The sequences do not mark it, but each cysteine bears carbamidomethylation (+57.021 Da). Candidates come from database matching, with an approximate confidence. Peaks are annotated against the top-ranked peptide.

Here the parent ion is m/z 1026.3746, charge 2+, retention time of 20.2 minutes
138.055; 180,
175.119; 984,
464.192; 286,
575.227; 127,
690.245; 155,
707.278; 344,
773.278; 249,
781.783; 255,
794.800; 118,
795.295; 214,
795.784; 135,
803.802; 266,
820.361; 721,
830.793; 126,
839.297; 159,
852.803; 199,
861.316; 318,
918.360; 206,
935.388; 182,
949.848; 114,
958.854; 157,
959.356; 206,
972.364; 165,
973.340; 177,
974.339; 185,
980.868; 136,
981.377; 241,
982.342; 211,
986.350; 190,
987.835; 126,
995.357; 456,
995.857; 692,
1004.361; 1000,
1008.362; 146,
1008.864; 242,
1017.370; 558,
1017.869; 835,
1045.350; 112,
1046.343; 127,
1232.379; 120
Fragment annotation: no ion series assigned
Peptide candidates: unknown
Neutral mass: 2050.735 Da

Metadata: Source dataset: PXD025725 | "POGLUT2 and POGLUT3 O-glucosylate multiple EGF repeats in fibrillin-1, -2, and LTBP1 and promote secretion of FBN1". The analysed material came from Homo sapiens. Sample conditions: strain: HEK293T; material: recombinant protein purified from conditioned medium; genotype: POGLUT2 and POGLUT3 double knockout; protein: FBN1 C-terminal fragment. The digestion used trypsin. Which instrument and fragmentation? Q Exactive and HCD.